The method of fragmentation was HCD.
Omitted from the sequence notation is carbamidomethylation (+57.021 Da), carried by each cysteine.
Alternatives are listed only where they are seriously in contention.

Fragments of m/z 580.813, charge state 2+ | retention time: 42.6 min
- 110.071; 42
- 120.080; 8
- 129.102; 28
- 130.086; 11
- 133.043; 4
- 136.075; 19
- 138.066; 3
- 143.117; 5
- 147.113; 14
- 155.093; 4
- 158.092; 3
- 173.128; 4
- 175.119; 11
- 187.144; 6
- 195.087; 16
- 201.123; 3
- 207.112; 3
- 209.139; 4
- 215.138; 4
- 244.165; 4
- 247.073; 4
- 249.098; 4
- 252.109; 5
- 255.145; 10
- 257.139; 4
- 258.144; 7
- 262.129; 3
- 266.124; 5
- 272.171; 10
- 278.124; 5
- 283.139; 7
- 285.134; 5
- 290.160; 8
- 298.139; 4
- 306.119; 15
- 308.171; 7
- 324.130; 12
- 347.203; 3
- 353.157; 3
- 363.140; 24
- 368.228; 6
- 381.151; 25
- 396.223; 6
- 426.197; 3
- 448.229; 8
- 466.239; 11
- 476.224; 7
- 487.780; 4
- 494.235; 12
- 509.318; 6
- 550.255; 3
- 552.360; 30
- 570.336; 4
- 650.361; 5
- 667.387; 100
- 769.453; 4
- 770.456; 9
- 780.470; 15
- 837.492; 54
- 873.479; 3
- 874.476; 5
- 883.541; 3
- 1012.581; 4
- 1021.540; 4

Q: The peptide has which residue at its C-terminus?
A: It is arginine (R).

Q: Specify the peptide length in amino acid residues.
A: 11 residues.

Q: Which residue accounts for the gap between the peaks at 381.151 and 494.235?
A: gap=113.084; residue=leucine or isoleucine (L/I); residue mass=113.084

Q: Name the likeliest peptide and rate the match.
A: EGHGLPANLPR (near certain)

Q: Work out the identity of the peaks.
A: 110.07 = Imm-H; 158.09 = y1-NH3; 175.12 = y1; 195.09 = int. GH; 252.11 = int. GHG; 255.15 = y2-NH3; 272.17 = y2; 283.14 = int. PAN; 306.12 = b3-H2O; 308.17 = int. HGL; 324.13 = b3; 353.16 = a4; 363.14 = b4-H2O; 368.23 = y3-NH3; 381.15 = b4; 396.22 = int. LPAN; 466.24 = a5; 476.22 = b5-H2O; 487.78 = y9++; 494.24 = b5; 570.34 = y5; 650.36 = y6-NH3; 667.39 = y6; 780.47 = y7; 837.49 = y8